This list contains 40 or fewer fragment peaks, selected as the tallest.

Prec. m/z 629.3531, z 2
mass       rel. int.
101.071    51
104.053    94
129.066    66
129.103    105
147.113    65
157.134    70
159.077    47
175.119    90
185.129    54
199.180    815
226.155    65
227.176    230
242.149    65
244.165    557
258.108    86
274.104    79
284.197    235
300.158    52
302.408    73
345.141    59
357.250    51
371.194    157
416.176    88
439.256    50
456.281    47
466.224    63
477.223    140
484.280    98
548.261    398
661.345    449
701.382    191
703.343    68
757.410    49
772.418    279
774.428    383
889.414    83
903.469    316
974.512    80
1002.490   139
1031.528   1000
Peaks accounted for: int. GA-CO 101.071, int. GA 129.066, int. LA-CO 157.134, y1 175.119, int. LA 185.129, a2 199.180, b2 227.176, int. LGA 242.149, int. GAE 258.108, b3 284.197, int. LGAE 371.194, a5 456.281, y4 477.223, b5 484.280, y5 548.261, y6 661.345, y7-NH3 757.410, y7 774.428, y8 903.469, y9 974.512, y10 1031.528
Proposed peptides:
#1 LLGAELLAC[Carbamidomethyl]AAR: 99%
PTMs: carbamidomethylation on C9
Molecular formula: C54H96N16O16S
Calculated mass: 1256.6911 Da
Error: +0.4 ppm
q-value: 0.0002
Residues whose order the peaks leave open: C9-A11

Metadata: Proteolysis was carried out with trypsin. Instrument: Orbitrap Fusion. Peaks come from MaxQuant's processed lists, in which most multiply charged fragments are given as 1+.